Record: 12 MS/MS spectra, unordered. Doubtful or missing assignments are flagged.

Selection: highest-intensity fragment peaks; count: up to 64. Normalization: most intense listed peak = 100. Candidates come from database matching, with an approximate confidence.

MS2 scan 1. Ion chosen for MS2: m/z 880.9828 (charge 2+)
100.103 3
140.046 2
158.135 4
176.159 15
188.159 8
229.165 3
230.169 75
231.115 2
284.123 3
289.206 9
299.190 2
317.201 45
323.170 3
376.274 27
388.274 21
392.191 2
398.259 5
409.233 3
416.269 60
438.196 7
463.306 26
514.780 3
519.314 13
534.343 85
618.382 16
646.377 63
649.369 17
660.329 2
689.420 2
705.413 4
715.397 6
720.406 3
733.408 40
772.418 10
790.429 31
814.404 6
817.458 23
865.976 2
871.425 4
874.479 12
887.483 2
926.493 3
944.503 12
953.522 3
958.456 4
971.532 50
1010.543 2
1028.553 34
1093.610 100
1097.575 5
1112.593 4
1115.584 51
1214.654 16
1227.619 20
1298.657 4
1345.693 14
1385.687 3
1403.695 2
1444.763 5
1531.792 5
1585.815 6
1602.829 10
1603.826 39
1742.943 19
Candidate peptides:
1) [TMT6plex]-SVMVSGPGPADASK[TMT6plex] - 0.99
Ions assigned: 376.27 -> y1 +K[TMT6plex] | 463.31 -> y2 +S | 534.34 -> y3 +A | 649.37 -> y4 +D | 720.41 -> y5 +A | 817.46 -> y6 +P | 874.48 -> y7 +G | 971.53 -> y8 +P | 1028.55 -> y9 +G | 514.78 -> y9++ | 1115.58 -> y10 +S | 1214.65 -> y11 +V | 1345.69 -> y12 +M | 1444.76 -> y13 +V | 317.20 -> b1 +[TMT6plex]-S | 416.27 -> b2 +V | 646.38 -> b4 +MV | 733.41 -> b5 +S | 790.43 -> b6 +G | 887.48 -> b7 +P | 944.50 -> b8 +G | 1112.59 -> b10 +PA | 1227.62 -> b11 +D | 1298.66 -> b12 +A | 1385.69 -> b13 +S | 953.52 -> y8-H2O | 1010.54 -> y9-H2O | 1097.58 -> y10-H2O | 398.26 -> b2-H2O | 715.40 -> b5-H2O | 772.42 -> b6-H2O | 926.49 -> b8-H2O | 289.21 -> a1 | 388.27 -> a2 | 519.31 -> a3 | 618.38 -> a4 | 705.41 -> a5 | 231.12 -> int(VM) | 284.12 -> int(PAD) | 323.17 -> int(PGPA) | 438.20 -> int(PGPAD) | 230.17 -> intact tag

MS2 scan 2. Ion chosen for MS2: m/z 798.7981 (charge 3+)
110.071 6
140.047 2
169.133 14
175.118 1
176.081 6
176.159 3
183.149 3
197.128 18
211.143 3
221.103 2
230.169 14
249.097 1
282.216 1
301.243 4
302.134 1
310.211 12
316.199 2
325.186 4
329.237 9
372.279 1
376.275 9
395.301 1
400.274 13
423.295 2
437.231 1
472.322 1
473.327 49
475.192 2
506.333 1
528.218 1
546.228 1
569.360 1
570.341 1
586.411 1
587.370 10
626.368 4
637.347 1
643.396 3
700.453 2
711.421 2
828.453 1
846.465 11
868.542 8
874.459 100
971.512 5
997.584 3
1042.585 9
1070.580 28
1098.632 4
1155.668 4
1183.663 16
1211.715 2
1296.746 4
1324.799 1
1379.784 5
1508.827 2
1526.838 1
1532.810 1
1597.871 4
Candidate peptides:
1) [TMT6plex]-VAPEE[Dehydrated]HPVLLTEAPLNPK[TMT6plex] - 0.85
Ions assigned: 376.28 -> y1 +K[TMT6plex] | 473.33 -> y2 +P | 587.37 -> y3 +N | 700.45 -> y4 +L | 868.54 -> y6 +AP | 997.58 -> y7 +E | 1098.63 -> y8 +T | 1211.72 -> y9 +L | 1324.80 -> y10 +L | 329.24 -> b1 +[TMT6plex]-V | 400.27 -> b2 +A | 626.37 -> b4 +PE | 874.46 -> b6 +E[Dehydrated]H | 971.51 -> b7 +P | 1070.58 -> b8 +V | 1183.66 -> b9 +L | 1296.75 -> b10 +L | 1526.84 -> b12 +TE | 1597.87 -> b13 +A | 569.36 -> y3-H2O | 570.34 -> y3-NH3 | 1379.78 -> b11-H2O | 1508.83 -> b12-H2O | 301.24 -> a1 | 372.28 -> a2 | 846.47 -> a6 | 1042.59 -> a8 | 1155.67 -> a9 | 169.13 -> int(PV-CO) | 183.15 -> int(PL-CO) | 197.13 -> int(PV) | 211.14 -> int(PL) | 221.10 -> int(E[Dehydrated]H-CO) | 249.10 -> int(E[Dehydrated]H) | 302.13 -> int(TEA) | 310.21 -> int(PVL) | 325.19 -> int(PLN) | 423.30 -> int(PVLL) | 475.19 -> int(PEE[Dehydrated]H) | 110.07 -> immonium H | 230.17 -> intact tag

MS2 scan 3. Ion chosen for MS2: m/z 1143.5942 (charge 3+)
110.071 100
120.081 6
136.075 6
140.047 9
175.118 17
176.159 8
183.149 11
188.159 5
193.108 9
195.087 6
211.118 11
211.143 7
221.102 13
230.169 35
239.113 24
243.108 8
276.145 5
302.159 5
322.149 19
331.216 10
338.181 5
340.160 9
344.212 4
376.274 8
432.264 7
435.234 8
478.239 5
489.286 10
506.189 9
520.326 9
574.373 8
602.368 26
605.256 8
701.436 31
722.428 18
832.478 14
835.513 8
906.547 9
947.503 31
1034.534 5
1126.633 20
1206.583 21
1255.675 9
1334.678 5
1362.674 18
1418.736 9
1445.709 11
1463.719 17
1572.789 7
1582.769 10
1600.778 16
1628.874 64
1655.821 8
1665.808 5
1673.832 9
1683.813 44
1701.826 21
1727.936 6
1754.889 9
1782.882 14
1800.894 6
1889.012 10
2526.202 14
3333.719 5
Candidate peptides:
1) [TMT6plex]-TTGIVMDSGDGVTHTVPIYEGYALP[Oxidation]HAILR - 0.35
2) [TMT6plex]-TTGIVMDSGDGVTHTVPIYEGYALP[Oxidation]HAIIR - 0.35
3) [TMT6plex]-TTGIVMDSGDGVTHTVPIYEGYALPH[Oxidation]AILR - 0.05
Ions assigned (best match): 175.12 -> y1 +R | 722.43 -> y6 | 835.51 -> y7 +L | 906.55 -> y8 +A | 1126.63 -> y10 +GY | 1255.68 -> y11 +E | 1418.74 -> y12 +Y | 1628.87 -> y14 +PI | 1727.94 -> y15 +V | 331.22 -> b1 +[TMT6plex]-T | 432.26 -> b2 +T | 489.29 -> b3 +G | 602.37 -> b4 +I | 701.44 -> b5 +V | 832.48 -> b6 +M | 947.50 -> b7 +D | 1034.53 -> b8 +S | 1206.58 -> b10 +GD | 1362.67 -> b12 +GV | 1463.72 -> b13 +T | 1600.78 -> b14 +H | 1701.83 -> b15 +T | 1800.89 -> b16 +V | 1445.71 -> b13-H2O | 1582.77 -> b14-H2O | 1683.81 -> b15-H2O | 1782.88 -> b16-H2O | 574.37 -> a4 | 1334.68 -> a12 | 1572.79 -> a14 | 1673.83 -> a15 | 183.15 -> int(PI-CO) | 211.12 -> int(TH-CO) | 211.14 -> int(PI) | 221.10 -> int(TH-H2O) | 239.11 -> int(TH) | 322.15 -> int(P[Oxidation]HA) | 338.18 -> int(VTH) | 340.16 -> int(THT) | 435.23 -> int(HTVP) | 110.07 -> immonium H | 136.08 -> immonium Y | 230.17 -> intact tag

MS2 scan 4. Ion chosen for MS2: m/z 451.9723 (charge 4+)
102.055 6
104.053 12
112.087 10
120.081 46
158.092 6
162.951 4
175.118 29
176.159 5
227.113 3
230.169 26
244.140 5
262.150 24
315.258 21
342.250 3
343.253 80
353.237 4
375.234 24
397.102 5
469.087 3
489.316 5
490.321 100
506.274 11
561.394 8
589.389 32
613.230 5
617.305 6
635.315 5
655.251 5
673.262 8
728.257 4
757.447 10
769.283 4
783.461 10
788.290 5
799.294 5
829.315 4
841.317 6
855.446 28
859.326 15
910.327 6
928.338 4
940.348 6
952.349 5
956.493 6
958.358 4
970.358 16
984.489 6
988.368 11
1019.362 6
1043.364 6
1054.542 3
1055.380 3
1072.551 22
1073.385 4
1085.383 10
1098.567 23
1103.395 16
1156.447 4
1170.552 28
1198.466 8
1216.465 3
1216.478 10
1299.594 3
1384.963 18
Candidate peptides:
1) [TMT6plex]-LFVLDEADEMLSR, carrying a calcium ion in place of two protons (+37.947 Da) at an undetermined site - 0.90
Ions assigned: 175.12 -> y1 +R | 262.15 -> y2 +S | 375.23 -> y3 +L | 506.27 -> y4 +M | 635.32 -> y5 +E | 788.29 -> y6 +D[Cation:Ca] | 859.33 -> y7 +A | 988.37 -> y8 +E | 1103.40 -> y9 +D | 1216.48 -> y10 +L | 343.25 -> b1 +[TMT6plex]-L | 490.32 -> b2 +F | 589.39 -> b3 +V | 1170.55 -> b8 | 1299.59 -> b9 +E | 158.09 -> y1-NH3 | 244.14 -> y2-H2O | 617.31 -> y5-H2O | 841.32 -> y7-H2O | 970.36 -> y8-H2O | 1085.38 -> y9-H2O | 1198.47 -> y10-H2O | 315.26 -> a1 | 561.39 -> a3 | 469.09 -> int(DEAD[Cation:Ca]) | 102.06 -> immonium E | 104.05 -> immonium M | 112.09 -> immonium R-NH3 | 120.08 -> immonium F | 230.17 -> intact tag

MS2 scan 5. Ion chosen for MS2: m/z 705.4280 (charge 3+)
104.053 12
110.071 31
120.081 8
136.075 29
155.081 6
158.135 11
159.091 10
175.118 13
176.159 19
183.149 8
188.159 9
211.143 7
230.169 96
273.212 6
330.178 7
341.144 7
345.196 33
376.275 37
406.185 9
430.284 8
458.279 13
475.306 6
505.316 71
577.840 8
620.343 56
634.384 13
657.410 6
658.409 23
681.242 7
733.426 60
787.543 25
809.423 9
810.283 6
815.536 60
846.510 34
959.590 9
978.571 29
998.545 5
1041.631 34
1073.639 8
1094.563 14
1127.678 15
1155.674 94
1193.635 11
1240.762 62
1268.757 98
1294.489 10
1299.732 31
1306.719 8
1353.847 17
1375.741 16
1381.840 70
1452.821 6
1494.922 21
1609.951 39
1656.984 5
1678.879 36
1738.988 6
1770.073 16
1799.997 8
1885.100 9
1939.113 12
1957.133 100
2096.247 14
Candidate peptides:
1) [TMT6plex]-DLK[TMT6plex]PENLLLASRER with an M+2 precursor - 0.99
Ions assigned: 175.12 -> y1 +R | 345.20 -> b1 +[TMT6plex]-D | 458.28 -> b2 +L | 815.54 -> b3 +K[TMT6plex] | 1041.63 -> b5 +PE | 1155.67 -> b6 +N | 1268.76 -> b7 +L | 1381.84 -> b8 +L | 1494.92 -> b9 +L | 430.28 -> a2 | 787.54 -> a3 | 1127.68 -> a6 | 1240.76 -> a7 | 1353.85 -> a8 | 341.14 -> int(PEN) | 230.17 -> intact tag

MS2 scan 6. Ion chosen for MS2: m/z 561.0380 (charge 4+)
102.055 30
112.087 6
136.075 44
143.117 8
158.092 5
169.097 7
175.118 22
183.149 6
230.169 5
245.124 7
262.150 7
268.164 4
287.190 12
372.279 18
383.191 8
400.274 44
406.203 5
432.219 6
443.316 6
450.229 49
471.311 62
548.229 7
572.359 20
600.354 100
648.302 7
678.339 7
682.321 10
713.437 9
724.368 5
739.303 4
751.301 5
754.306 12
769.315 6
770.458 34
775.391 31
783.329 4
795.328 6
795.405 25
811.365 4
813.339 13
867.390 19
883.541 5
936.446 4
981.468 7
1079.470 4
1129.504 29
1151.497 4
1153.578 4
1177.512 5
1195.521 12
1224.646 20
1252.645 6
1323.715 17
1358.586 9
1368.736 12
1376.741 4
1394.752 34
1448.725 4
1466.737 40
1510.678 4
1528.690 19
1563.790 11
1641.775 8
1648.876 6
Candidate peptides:
1) [TMT6plex]-GIAELGIYPAVDPLDSTSR with a calcium ion in place of two protons (+37.947 Da); the site is not settled - 0.90
Ions assigned: 175.12 -> y1 +R | 262.15 -> y2 +S | 450.23 -> y4 +ST | 678.34 -> y6 +LD | 775.39 -> y7 +P | 1195.52 -> y11 | 1358.59 -> y12 +Y | 1528.69 -> y14 +GI | 1641.78 -> y15 +L | 287.19 -> b1 +[TMT6plex]-G | 400.27 -> b2 +I | 471.31 -> b3 +A | 600.35 -> b4 +E | 713.44 -> b5 +L | 770.46 -> b6 +G | 883.54 -> b7 +I | 1466.74 -> b12 | 1563.79 -> b13 +P | 158.09 -> y1-NH3 | 245.12 -> y2-NH3 | 432.22 -> y4-H2O | 548.23 -> y5-NH3 | 1177.51 -> y11-H2O | 1510.68 -> y14-H2O | 1448.73 -> b12-H2O | 372.28 -> a2 | 443.32 -> a3 | 572.36 -> a4 | 169.10 -> int(PA) | 268.16 -> int(PAV) | 102.06 -> immonium E | 112.09 -> immonium R-NH3 | 136.08 -> immonium Y | 230.17 -> intact tag

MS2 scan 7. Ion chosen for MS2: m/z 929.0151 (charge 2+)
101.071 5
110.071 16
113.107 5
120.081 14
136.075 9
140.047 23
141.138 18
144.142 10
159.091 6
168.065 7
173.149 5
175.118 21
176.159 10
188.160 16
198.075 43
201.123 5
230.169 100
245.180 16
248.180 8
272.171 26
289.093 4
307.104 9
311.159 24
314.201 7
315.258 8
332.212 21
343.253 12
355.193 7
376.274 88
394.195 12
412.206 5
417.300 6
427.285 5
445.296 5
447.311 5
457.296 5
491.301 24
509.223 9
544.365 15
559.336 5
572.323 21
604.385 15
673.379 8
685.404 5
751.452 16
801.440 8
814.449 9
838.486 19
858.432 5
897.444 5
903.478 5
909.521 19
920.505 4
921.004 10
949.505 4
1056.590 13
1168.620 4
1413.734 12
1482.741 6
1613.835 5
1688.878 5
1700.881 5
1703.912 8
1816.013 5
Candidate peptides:
1) [TMT6plex]-TLN[Deamidated]NQFASFIDK[TMT6plex] - 0.90
2) [TMT6plex]-TLNN[Deamidated]QFASFIDK[TMT6plex] - 0.05
The doubt is over which residue is modified.
Ions assigned (best match): 376.27 -> y1 +K[TMT6plex] | 491.30 -> y2 +D | 604.39 -> y3 +I | 751.45 -> y4 +F | 838.49 -> y5 +S | 909.52 -> y6 +A | 1056.59 -> y7 +F | 1413.73 -> y10 +N[Deamidated]NQ | 920.51 -> parent-NH3++ | 101.07 -> immonium Q | 120.08 -> immonium F | 230.17 -> intact tag

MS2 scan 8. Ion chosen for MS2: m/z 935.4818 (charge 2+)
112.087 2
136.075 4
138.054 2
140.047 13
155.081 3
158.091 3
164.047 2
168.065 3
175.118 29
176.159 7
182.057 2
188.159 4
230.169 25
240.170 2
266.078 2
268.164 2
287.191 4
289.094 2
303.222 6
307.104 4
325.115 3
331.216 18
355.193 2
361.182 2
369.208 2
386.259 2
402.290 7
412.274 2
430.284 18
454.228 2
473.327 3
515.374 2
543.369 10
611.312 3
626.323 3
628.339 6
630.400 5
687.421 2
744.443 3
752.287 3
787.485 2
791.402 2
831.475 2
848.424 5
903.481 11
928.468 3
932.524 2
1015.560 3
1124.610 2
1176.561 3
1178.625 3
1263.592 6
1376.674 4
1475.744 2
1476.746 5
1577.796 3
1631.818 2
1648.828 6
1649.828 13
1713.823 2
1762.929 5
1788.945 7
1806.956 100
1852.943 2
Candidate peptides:
1) [TMT6plex]-TVLSGGSTM[Oxidation]YPGIADR - 0.99
Ions assigned: 175.12 -> y1 +R | 361.18 -> y3 +AD | 628.34 -> y6 +PGI | 791.40 -> y7 +Y | 331.22 -> b1 +[TMT6plex]-T | 430.28 -> b2 +V | 543.37 -> b3 +L | 630.40 -> b4 +S | 687.42 -> b5 +G | 744.44 -> b6 +G | 831.48 -> b7 +S | 932.52 -> b8 +T | 158.09 -> y1-NH3 | 611.31 -> y6-NH3 | 1176.56 -> y12-CH4SO | 1263.59 -> y13-CH4SO | 1376.67 -> y14-CH4SO | 1475.74 -> y15-CH4SO | 412.27 -> b2-H2O | 1015.56 -> b9-CH4SO | 1178.63 -> b10-CH4SO | 303.22 -> a1 | 402.29 -> a2 | 515.37 -> a3 | 903.48 -> parent-CH4SO++ | 268.16 -> int(PGI) | 454.23 -> int(PGIAD) | 112.09 -> immonium R-NH3 | 136.08 -> immonium Y | 230.17 -> intact tag

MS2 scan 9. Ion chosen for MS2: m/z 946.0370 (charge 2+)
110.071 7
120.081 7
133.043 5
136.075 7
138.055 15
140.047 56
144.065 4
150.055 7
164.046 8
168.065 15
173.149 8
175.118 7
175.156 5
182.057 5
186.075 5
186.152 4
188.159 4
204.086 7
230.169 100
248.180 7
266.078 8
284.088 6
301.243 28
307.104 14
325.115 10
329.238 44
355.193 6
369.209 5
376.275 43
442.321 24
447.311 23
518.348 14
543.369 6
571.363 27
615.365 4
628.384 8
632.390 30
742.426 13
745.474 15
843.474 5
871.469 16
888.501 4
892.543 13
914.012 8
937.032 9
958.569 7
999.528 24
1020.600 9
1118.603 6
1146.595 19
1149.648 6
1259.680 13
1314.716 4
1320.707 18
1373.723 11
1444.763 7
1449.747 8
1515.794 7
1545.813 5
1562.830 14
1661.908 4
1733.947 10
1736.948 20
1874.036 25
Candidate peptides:
1) [TMT6plex]-VLEGNEQFINAAK[TMT6plex] - 0.99
Ions assigned: 376.28 -> y1 +K[TMT6plex] | 447.31 -> y2 +A | 518.35 -> y3 +A | 632.39 -> y4 +N | 745.47 -> y5 +I | 892.54 -> y6 +F | 1020.60 -> y7 +Q | 1149.65 -> y8 +E | 1320.71 -> y10 +GN | 1449.75 -> y11 +E | 1562.83 -> y12 +L | 329.24 -> b1 +[TMT6plex]-V | 442.32 -> b2 +L | 571.36 -> b3 +E | 628.38 -> b4 +G | 742.43 -> b5 +N | 871.47 -> b6 +E | 999.53 -> b7 +Q | 1146.60 -> b8 +F | 1259.68 -> b9 +I | 1373.72 -> b10 +N | 1444.76 -> b11 +A | 1515.79 -> b12 +A | 615.37 -> y4-NH3 | 1545.81 -> y12-NH3 | 301.24 -> a1 | 543.37 -> a3 | 843.47 -> a6 | 1118.60 -> a8 | 937.03 -> parent-H2O++ | 120.08 -> immonium F | 230.17 -> intact tag

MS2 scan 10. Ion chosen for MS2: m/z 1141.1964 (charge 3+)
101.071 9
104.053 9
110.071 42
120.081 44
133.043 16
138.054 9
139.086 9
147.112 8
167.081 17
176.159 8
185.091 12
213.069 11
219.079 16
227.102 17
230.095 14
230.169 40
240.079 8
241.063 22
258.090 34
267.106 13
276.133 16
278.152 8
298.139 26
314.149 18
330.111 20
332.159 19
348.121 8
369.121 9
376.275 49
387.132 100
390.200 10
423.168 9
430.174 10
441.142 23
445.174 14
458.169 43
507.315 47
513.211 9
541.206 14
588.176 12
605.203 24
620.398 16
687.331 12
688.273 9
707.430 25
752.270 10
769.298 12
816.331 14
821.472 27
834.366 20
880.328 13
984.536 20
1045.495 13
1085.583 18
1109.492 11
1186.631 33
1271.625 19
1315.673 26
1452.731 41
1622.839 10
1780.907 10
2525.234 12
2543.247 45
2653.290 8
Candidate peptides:
1) C[Carbamidomethyl]PEAM[Oxidation]FQPSFLGMESAGIHETTYNSIMK[TMT6plex] - 0.99
Ions assigned: 376.28 -> y1 +K[TMT6plex] | 507.32 -> y2 +M | 620.40 -> y3 +I | 707.43 -> y4 +S | 821.47 -> y5 +N | 984.54 -> y6 +Y | 1085.58 -> y7 +T | 1186.63 -> y8 +T | 1315.67 -> y9 +E | 1452.73 -> y10 +H | 1622.84 -> y12 +GI | 1780.91 -> y14 +SA | 1271.63 -> y21++ | 258.09 -> b2 +C[Carbamidomethyl]P | 387.13 -> b3 +E | 458.17 -> b4 +A | 605.20 -> b5 +M[Oxidation] | 752.27 -> b6 +F | 880.33 -> b7 +Q | 2525.23 -> y21-NH3 | 2653.29 -> y22-NH3 | 240.08 -> b2-H2O | 369.12 -> b3-H2O | 541.21 -> b5-CH4SO | 688.27 -> b6-CH4SO | 816.33 -> b7-CH4SO | 133.04 -> a1 | 230.10 -> a2 | 430.17 -> a4 | 167.08 -> int(PS-H2O) | 185.09 -> int(PS) | 219.08 -> int(AM[Oxidation]) | 227.10 -> int(PE) | 267.11 -> int(HE) | 276.13 -> int(FQ) | 298.14 -> int(PEA) | 314.15 -> int(PSF-H2O) | 330.11 -> int(EAM[Oxidation]-H2O) | 332.16 -> int(PSF) | 348.12 -> int(EAM[Oxidation]) | 423.17 -> int(M[Oxidation]FQ) | 445.17 -> int(PEAM[Oxidation]) | 101.07 -> immonium Q | 104.05 -> immonium M | 110.07 -> immonium H | 120.08 -> immonium F | 230.17 -> intact tag

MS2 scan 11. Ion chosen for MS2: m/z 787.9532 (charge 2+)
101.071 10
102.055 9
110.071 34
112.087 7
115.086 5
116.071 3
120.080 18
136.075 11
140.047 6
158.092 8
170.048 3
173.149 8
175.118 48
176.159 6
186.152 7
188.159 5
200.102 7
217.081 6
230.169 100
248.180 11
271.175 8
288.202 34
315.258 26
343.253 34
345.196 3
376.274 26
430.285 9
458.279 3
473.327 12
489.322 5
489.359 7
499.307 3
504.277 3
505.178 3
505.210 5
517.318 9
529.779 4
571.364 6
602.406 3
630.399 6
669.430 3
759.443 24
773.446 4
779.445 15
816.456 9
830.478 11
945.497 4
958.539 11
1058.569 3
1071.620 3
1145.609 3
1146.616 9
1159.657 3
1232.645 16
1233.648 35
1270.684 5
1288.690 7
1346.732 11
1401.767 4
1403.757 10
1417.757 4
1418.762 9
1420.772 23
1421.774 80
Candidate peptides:
1) [TMT6plex]-ISSIEAQLSELR - 0.99
Ions assigned: 175.12 -> y1 +R | 288.20 -> y2 +L | 504.28 -> y4 +SE | 816.46 -> y7 +AQL | 945.50 -> y8 +E | 1145.61 -> y10 +SI | 1232.65 -> y11 +S | 343.25 -> b1 +[TMT6plex]-I | 430.29 -> b2 +S | 517.32 -> b3 +S | 630.40 -> b4 +I | 759.44 -> b5 +E | 830.48 -> b6 +A | 958.54 -> b7 +Q | 1071.62 -> b8 +L | 158.09 -> y1-NH3 | 271.18 -> y2-NH3 | 499.31 -> b3-H2O | 315.26 -> a1 | 489.32 -> a3 | 602.41 -> a4 | 101.07 -> immonium Q | 102.06 -> immonium E | 112.09 -> immonium R-NH3 | 230.17 -> intact tag

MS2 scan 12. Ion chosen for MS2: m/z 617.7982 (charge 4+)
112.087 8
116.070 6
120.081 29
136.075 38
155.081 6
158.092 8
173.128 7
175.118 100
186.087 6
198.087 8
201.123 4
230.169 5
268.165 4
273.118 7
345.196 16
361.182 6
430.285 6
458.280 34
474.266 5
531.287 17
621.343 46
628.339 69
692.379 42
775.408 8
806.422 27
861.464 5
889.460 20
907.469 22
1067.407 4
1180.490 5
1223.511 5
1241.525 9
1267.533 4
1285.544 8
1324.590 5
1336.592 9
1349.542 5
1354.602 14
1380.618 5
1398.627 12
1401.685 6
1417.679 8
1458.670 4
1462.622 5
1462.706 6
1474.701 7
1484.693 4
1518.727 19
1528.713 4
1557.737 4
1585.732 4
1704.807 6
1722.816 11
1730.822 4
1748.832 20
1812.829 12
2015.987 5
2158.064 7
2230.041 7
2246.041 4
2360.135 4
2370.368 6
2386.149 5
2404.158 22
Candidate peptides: unassigned

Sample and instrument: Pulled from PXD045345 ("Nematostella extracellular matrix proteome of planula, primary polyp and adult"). Organism of origin: Nematostella vectensis. enzyme=trypsin. Acquisition instrument: Q Exactive.